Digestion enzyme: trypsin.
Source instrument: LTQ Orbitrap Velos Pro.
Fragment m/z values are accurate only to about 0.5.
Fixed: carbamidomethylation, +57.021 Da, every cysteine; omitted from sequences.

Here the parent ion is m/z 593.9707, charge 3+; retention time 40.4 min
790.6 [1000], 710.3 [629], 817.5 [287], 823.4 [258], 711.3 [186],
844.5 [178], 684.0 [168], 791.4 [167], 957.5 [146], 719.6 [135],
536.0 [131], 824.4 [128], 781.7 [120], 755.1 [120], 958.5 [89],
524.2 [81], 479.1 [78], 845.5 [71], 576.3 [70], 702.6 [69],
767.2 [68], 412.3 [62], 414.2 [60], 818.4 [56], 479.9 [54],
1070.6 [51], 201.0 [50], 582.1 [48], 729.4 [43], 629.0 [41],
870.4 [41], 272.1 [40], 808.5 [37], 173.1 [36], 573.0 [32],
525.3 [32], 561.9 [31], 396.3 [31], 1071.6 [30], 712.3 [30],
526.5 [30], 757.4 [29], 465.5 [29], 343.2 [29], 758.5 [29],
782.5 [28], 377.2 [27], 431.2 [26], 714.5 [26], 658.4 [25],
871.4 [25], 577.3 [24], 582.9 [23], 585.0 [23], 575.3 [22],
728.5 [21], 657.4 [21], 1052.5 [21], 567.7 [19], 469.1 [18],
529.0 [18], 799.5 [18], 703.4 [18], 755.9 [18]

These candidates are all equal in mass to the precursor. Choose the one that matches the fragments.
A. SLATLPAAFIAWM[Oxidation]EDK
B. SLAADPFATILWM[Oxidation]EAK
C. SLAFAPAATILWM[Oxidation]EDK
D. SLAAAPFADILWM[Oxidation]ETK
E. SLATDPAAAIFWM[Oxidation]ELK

D
How many b and y ions match? 5 for A, 7 for B, 8 for C, 21 for D and 6 for E.

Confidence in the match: almost certain
Fragment ions: {"173.1": "a2+", "272.1": "b3+", "343.2": "b4+", "377.2": "y3+", "396.3": "b5-H2O+", "414.2": "b5+", "524.2": "y4+", "525.3": "y4+ isotope", "536.0": "b11++", "561.9": "y9++", "629.0": "b12++", "658.4": "b7+", "684.0": "y11++", "710.3": "y5+", "711.3": "y5+ isotope", "719.6": "y12++", "729.4": "b8+", "755.1": "y13++", "781.7": "y14-H2O++ or y14-NH3++", "790.6": "y14++", "817.5": "b15++", "823.4": "y6+", "824.4": "y6+ isotope", "844.5": "b9+", "845.5": "b9+ isotope", "957.5": "b10+", "958.5": "b10+ isotope", "1070.6": "b11+", "1071.6": "b11+ isotope"}